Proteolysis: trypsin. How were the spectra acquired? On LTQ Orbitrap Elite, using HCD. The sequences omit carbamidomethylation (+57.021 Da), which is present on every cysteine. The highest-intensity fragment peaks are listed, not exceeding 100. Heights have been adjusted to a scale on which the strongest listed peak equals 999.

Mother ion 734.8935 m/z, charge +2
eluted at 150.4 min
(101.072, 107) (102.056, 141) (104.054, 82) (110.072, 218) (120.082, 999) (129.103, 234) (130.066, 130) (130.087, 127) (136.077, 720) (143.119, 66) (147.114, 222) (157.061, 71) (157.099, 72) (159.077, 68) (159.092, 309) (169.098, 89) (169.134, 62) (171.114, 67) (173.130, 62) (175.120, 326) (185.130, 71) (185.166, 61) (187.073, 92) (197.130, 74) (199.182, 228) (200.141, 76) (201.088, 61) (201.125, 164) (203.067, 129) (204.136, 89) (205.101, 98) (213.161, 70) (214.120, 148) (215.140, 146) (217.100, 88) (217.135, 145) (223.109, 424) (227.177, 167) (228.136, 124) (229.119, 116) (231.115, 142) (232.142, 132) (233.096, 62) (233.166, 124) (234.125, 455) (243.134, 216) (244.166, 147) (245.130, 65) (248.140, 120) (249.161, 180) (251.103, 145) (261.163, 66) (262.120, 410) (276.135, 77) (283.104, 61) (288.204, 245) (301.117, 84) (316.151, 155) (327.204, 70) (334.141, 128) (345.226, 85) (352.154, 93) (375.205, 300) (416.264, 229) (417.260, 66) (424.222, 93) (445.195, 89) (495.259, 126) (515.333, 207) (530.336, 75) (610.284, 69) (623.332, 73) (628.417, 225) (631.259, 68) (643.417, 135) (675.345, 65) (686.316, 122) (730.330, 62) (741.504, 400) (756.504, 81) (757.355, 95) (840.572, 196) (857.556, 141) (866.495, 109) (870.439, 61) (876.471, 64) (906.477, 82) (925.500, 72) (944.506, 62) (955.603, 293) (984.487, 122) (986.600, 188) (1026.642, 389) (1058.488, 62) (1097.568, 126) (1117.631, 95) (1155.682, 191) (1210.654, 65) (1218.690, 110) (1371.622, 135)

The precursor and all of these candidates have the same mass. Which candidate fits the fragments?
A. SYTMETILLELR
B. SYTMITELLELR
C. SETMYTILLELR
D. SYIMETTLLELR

A (SYTMETILLELR). Matched b and y ions stand at 11 for A, 9 for B, 6 for C and 6 for D.

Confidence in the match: almost certain, 99%
Peak labels: imm Y (136.077), a2 (223.109), y1 (175.120), y2 (288.204), y8 (986.600), b2 (251.103), y7 (857.556), imm E (102.056), y5 (643.417), b3-H2O (334.141), y10 (1218.690), y9 (1117.631), b3 (352.154), imm M (104.054), y6 (756.504), y4 (530.336), b2-H2O (233.096)